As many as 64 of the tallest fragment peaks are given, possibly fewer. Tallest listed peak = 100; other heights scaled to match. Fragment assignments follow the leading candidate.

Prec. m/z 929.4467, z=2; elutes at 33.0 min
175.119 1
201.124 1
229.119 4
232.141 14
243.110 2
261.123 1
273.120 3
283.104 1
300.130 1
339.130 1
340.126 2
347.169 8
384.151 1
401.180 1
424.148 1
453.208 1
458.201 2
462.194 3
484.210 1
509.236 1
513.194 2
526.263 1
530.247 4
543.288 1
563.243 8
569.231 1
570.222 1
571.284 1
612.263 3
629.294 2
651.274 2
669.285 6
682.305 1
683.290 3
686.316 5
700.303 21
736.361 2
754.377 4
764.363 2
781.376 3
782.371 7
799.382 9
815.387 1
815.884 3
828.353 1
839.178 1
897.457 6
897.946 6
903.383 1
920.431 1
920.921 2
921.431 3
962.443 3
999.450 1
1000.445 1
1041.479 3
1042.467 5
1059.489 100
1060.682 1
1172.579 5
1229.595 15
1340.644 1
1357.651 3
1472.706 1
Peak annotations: 1059.489 [y9+], 700.303 [y6+], 1229.595 [y11+], 232.141 [y2+], 347.169 [y3+], 563.243 [y5+], 782.371 [b8-NH3+], 669.285 [b7-NH3+], 1172.579 [y10+], 686.316 [b7+], 229.119 [b2+], 530.247 [y9++], 462.194 [y4+], 612.263 [b6-NH3+], 273.120 [internal TGN], 962.443 [y8+], 1357.651 [y12+], 920.921 [precursor-NH3++], 243.110 [internal NQ], 736.361 [y13++], 629.294 [b6+], 261.123 [internal PY], 815.387 [y15++], 920.431 [precursor-H2O++], 300.130 [internal GNQ], 484.210 [b5-NH3+], 401.180 [internal TGNQ], 201.124 [a2+], 175.119 [y1+], 453.208 [internal VHTD]
Possible sequences:
1) VETGNQGIPYVHTDDGR 99%
Mods: none
Elemental formula: C78H120N24O29
Monoisotopic mass: 1856.8653 Da
Precursor error: +7.3 ppm
Share of listed intensity explained: 75%
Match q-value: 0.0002
Protein match: Small ribosomal subunit protein eS4 (rps4, P51405)
Residues: 129-145
Taxon: Dictyostelium discoideum

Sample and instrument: The sample was obtained from Dictyostelium discoideum. The digestion used trypsin. Spectra from Q Exactive, fragmentation method HCD.